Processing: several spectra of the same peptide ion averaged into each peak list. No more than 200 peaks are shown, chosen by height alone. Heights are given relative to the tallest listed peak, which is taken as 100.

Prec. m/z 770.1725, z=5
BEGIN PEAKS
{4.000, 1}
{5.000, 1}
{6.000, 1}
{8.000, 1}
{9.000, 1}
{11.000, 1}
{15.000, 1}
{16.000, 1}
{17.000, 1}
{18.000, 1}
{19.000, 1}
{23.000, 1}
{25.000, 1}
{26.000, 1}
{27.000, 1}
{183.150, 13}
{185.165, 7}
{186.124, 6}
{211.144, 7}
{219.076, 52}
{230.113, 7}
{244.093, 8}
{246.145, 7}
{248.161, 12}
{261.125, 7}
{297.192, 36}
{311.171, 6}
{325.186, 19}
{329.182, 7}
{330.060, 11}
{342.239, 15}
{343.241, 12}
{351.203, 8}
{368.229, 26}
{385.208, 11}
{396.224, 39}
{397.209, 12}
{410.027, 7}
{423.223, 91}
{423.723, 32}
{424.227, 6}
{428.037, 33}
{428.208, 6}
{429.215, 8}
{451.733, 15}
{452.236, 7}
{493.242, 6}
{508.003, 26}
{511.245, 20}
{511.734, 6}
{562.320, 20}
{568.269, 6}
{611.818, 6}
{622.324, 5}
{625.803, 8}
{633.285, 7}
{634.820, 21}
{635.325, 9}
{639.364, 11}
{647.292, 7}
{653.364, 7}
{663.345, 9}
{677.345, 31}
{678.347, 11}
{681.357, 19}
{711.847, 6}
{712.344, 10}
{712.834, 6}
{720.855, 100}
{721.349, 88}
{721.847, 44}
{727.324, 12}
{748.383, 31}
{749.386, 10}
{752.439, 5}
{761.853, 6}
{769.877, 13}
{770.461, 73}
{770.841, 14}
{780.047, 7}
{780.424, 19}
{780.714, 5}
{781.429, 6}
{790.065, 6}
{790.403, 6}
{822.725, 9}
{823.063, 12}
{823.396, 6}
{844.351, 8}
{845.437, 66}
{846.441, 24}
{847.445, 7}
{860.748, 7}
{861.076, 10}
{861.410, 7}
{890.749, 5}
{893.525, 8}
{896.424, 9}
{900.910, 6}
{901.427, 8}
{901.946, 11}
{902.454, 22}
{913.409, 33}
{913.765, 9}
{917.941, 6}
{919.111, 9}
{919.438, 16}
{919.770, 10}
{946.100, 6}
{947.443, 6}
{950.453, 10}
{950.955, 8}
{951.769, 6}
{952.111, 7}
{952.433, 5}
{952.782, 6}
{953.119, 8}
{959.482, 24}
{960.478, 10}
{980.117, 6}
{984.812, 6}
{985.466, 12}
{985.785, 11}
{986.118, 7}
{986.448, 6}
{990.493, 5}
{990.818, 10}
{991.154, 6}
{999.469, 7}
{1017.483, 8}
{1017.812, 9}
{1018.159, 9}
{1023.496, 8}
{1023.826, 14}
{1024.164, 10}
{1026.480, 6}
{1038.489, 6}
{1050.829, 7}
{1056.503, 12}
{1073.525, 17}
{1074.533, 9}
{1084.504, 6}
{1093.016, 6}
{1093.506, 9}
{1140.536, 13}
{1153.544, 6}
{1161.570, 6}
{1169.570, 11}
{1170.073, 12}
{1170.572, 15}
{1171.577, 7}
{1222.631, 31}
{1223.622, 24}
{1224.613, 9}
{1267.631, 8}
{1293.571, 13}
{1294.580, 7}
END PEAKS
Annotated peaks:
m/z 183.150: int(PL-CO)
m/z 211.144: int(PL)
m/z 244.093: int(ADG)
m/z 248.161: y2
m/z 297.192: a4
m/z 325.186: b4
m/z 368.229: a5
m/z 385.208: int(DGIV)
m/z 396.224: b5
m/z 397.209: int(PLAD)
m/z 423.223: y8++
m/z 423.723: y8++ 13C
m/z 424.227: y8++ 13C2
m/z 451.733: y9++
m/z 452.236: y9++ 13C
m/z 493.242: b6-H2O
m/z 511.245: b6
m/z 562.320: y5
m/z 568.269: b7
m/z 625.803: y13-NH3++
m/z 653.364: a8
m/z 663.345: b8-H2O
m/z 677.345: y6
m/z 678.347: y6 13C
m/z 681.357: b8
m/z 748.383: y7
m/z 749.386: y7 13C
m/z 752.439: a9
m/z 780.047: y23+++
m/z 780.424: b9
m/z 781.429: b9 13C
m/z 822.725: b24+++
m/z 823.063: b24+++ 13C
m/z 823.396: b24+++ 13C2
m/z 845.437: y8
m/z 846.441: y8 13C
m/z 847.445: y8 13C2
m/z 860.748: b25+++
m/z 861.076: b25+++ 13C
m/z 861.410: b25+++ 13C2
m/z 902.454: y9
m/z 951.769: y27+++
m/z 952.111: y27+++ 13C
m/z 952.433: y27+++ 13C2
m/z 952.782: y27+++ 13C3
m/z 959.482: y10
m/z 960.478: y10 13C
m/z 999.469: y20-NH3++
m/z 1056.503: y11-NH3
m/z 1073.525: y11
m/z 1074.533: y11 13C
m/z 1153.544: y12-NH3
m/z 1169.570: y23++
m/z 1170.073: y23++ 13C
m/z 1170.572: y23++ 13C2
m/z 1267.631: y13
Candidate: GGPLADGIVITPSH[Phospho]NPPEDGGIKYNPPNGGPADTNVTK
How sure: 0.99
Backbone bonds with an ion: 18 of 37 | Protein match: Phosphoglucomutase (pgm, P36938) | Location: 134-171 | Order not fixed by the main ion series: G1-L4, I10-T11, P12-N15, P16-Y24, T34-V36, T37-K38

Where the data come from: The biological source of the sample is Escherichia coli. The peptide ions were fragmented by HCD.